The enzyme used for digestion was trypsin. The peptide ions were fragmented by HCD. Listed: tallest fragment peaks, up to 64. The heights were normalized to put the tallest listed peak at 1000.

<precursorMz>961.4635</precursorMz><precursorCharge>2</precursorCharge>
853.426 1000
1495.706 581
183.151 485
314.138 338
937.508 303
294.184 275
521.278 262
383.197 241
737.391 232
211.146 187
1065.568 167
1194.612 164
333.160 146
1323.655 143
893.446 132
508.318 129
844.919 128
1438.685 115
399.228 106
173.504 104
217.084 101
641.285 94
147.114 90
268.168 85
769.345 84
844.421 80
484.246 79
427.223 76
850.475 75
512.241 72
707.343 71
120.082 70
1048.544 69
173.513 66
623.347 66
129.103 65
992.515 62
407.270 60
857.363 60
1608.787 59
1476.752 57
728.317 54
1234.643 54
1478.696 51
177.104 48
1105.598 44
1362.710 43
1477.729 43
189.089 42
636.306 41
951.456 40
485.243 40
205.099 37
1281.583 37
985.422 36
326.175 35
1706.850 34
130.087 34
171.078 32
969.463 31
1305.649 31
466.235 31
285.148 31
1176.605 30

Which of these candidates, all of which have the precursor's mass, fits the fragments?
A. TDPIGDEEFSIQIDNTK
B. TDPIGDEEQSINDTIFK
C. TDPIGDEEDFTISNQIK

Candidate B: TDPIGDEEQSINDTIFK. Matched b and y ions: 14 for A, 22 for B and 14 for C.

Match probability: 0.99
Peak assignments: 853.426 y15^2, 1495.706 y13, 183.151 PI-CO internal, 314.138 b3, 937.508 y8, 294.184 y2, 383.197 DPIG internal, 737.391 y6, 211.146 PI internal, 1065.568 y9, 1194.612 y10, 1323.655 y11, 508.318 y4, 844.919 y15-NH3^2, 1438.685 y12, 399.228 a4, 217.084 b2, 641.285 PIGDEE internal, 147.114 y1, 268.168 PIG internal, 844.421 y15-H2O^2, 484.246 b5, 427.223 b4, 850.475 y7, 512.241 PIGDE internal, 120.082 Imm-F, 1048.544 y9-NH3, 623.347 y5, 129.103 y1-H2O, 407.270 y3, 857.363 b8, 1608.787 y14, 728.317 b7, 189.089 a2, 1281.583 b12-H2O, 985.422 b9, 326.175 DPI internal, 130.087 y1-NH3, 1305.649 y11-H2O, 466.235 b5-H2O, 1176.605 y10-H2O